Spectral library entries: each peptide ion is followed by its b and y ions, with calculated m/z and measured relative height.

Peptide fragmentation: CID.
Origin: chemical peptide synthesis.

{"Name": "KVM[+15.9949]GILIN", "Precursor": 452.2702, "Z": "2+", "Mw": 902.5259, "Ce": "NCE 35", "Mz": [133.061,228.171,246.145,329.701,359.229,375.206,386.243,432.228,472.313,529.334,545.312,658.396,676.370,771.480], "intensity": [16,3,13,3,54,12,14,4,1,11,74,26,3,100], "ion": ["y1","b2","y2","b6++","y3","b3","b7++","b4","y4","y5","b5","b6","y6","b7"]}

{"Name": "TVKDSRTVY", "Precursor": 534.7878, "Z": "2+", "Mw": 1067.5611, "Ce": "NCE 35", "Mz": [182.081,201.123,344.193,394.717,434.730,444.245,484.264,625.330,687.378,740.357,788.426,868.452,887.495], "intensity": [3,7,8,3,100,30,7,19,16,35,1,28,3], "ion": ["y1","b2","b6++","b7++","y7++","b4","y8++","y5","b6","y6","b7","y7","b8"]}

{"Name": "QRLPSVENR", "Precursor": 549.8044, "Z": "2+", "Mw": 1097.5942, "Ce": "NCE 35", "Mz": [175.119,285.167,289.162,351.182,398.251,418.204,485.775,517.273,681.404,701.358,810.447,814.442,924.490], "intensity": [11,16,84,11,11,11,26,37,16,47,100,42,11], "ion": ["y1","b2","y2","y6++","b3","y3","y8++","y4","b6","y6","b7","y7","b8"]}

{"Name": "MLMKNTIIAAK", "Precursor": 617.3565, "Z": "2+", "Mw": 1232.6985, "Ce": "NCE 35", "Mz": [218.150,245.132,258.181,289.187,376.172,402.271,416.725,429.774,473.267,495.294,504.267,508.785,515.355,544.304,551.836,719.358,730.446,832.442,858.541,945.526,989.581,1016.563,1087.600,1102.665], "intensity": [12,25,1,24,10,21,2,14,5,89,6,3,9,3,31,5,100,14,58,17,62,14,21,6], "ion": ["y2","b2","y5++","y3","b3","y4","b7++","y8++","b8++","y9++","b4","b9++","y5","b10++","y10++","b6","y7","b7","y8","b8","y9","b9","b10","y10"]}

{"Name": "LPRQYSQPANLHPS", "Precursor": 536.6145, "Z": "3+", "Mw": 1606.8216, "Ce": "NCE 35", "Mz": [203.103,329.687,340.162,368.193,373.203,432.222,437.233,453.246,475.738,485.759,495.304,521.277,567.289,578.299,634.841,638.326,658.367,699.350,703.370,735.378,745.399,747.876,863.437,873.458], "intensity": [7,2,2,49,8,2,47,2,1,4,2,8,8,2,2,6,4,3,18,100,6,9,2,26], "ion": ["y2","b5++","y3","y7++","b6++","y8++","b7++","y4","y9++","b8++","b4","b9++","y5","b10++","b11++","y6","b5","y12++","b12++","y7","b6","y13++","y8","b7"]}